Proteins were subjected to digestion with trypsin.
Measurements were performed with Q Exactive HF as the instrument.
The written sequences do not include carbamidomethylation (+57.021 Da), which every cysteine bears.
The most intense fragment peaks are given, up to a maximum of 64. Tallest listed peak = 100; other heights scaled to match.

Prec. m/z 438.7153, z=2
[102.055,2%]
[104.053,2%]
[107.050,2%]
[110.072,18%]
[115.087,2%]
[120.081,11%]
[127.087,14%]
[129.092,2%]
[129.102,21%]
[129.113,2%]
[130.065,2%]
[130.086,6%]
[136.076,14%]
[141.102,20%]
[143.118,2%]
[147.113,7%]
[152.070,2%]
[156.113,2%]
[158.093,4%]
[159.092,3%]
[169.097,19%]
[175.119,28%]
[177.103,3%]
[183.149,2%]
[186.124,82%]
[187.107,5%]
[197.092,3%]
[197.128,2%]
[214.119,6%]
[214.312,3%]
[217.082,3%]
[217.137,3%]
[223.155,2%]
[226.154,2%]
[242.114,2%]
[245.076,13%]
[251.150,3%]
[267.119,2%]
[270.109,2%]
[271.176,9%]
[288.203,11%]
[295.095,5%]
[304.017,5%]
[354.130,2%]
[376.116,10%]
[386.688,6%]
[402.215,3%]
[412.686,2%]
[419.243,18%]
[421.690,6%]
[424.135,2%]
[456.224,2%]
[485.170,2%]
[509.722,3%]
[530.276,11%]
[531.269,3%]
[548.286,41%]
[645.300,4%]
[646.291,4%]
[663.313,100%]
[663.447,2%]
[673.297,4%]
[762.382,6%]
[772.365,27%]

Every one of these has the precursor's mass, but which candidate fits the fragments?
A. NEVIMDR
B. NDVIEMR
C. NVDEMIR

C fits best. In terms of matched b and y ions, the counts are 2 for A, 3 for B and 7 for C.

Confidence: firm
Peaks accounted for:
* 175.119 = y1
* 288.203 = y2
* 419.243 = y3
* 548.286 = y4
* 663.313 = y5
* 762.382 = y6
* 214.119 = b2
* 158.093 = y1-NH3
* 271.176 = y2-NH3
* 402.215 = y3-NH3
* 530.276 = y4-H2O
* 645.300 = y5-H2O
* 646.291 = y5-NH3
* 197.092 = b2-NH3
* 186.124 = a2
* 217.082 = DE-CO internal
* 245.076 = DE internal
* 376.116 = DEM internal
* 102.055 = E immonium
* 104.053 = M immonium
* 129.113 = R immonium